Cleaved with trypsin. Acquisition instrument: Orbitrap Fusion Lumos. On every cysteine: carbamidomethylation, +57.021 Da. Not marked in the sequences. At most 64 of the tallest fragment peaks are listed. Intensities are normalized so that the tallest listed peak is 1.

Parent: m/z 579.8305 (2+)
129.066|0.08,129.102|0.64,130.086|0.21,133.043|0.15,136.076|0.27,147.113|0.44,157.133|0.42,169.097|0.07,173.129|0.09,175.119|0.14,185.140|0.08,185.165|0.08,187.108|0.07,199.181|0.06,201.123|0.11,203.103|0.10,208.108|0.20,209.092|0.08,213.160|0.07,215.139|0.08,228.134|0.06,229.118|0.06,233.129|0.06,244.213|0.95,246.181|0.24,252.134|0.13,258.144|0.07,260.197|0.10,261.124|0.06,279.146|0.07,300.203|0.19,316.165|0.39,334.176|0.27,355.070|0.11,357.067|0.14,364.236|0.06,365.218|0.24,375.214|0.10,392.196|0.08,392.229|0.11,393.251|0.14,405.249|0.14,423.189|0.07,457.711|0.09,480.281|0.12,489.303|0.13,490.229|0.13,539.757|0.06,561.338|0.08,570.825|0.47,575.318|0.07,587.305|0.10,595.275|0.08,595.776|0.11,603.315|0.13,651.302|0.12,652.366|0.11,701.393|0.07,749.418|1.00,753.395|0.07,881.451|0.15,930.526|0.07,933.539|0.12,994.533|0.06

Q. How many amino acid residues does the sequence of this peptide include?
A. 10 residues in total.

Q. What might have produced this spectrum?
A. QPAIPYTQLK
P(correct): 99%

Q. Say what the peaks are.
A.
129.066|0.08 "?",129.102|0.64 "y1-H2O",130.086|0.21 "y1-NH3",133.043|0.15 "?",136.076|0.27 "immonium Y",147.113|0.44 "y1",157.133|0.42 "?",169.097|0.07 "?",173.129|0.09 "?",175.119|0.14 "?",185.140|0.08 "?",185.165|0.08 "?",187.108|0.07 "?",199.181|0.06 "?",201.123|0.11 "?",203.103|0.10 "?",208.108|0.20 "b2-H2O",209.092|0.08 "b2-NH3",213.160|0.07 "?",215.139|0.08 "?",228.134|0.06 "?",229.118|0.06 "?",233.129|0.06 "?",244.213|0.95 "?",246.181|0.24 "?",252.134|0.13 "?",258.144|0.07 "?",260.197|0.10 "y2",261.124|0.06 "?",279.146|0.07 "b3-H2O",300.203|0.19 "?",316.165|0.39 "?",334.176|0.27 "?",355.070|0.11 "?",357.067|0.14 "?",364.236|0.06 "?",365.218|0.24 "?",375.214|0.10 "y6²⁺",392.196|0.08 "?",392.229|0.11 "b4-H2O",393.251|0.14 "?",405.249|0.14 "?",423.189|0.07 "?",457.711|0.09 "?",480.281|0.12 "?",489.303|0.13 "y4",490.229|0.13 "internal PYTQ",539.757|0.06 "?",561.338|0.08 "?",570.825|0.47 "prec-H2O²⁺",575.318|0.07 "?",587.305|0.10 "?",595.275|0.08 "?",595.776|0.11 "?",603.315|0.13 "internal PYTQL",651.302|0.12 "?",652.366|0.11 "y5",701.393|0.07 "?",749.418|1.00 "y6",753.395|0.07 "b7-H2O",881.451|0.15 "b8-H2O",930.526|0.07 "?",933.539|0.12 "y8",994.533|0.06 "b9-H2O"

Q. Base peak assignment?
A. That peak, m/z 749.418, is y6: the last 6 residues (PYTQLK), charge 1+.

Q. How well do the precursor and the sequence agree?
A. Using the theoretical m/z of 579.8295, one obtains an error of +1.7 ppm.

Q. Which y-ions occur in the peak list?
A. y1, y2, y4, y5, y6 and y8.

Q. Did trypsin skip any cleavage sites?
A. No missed cleavages.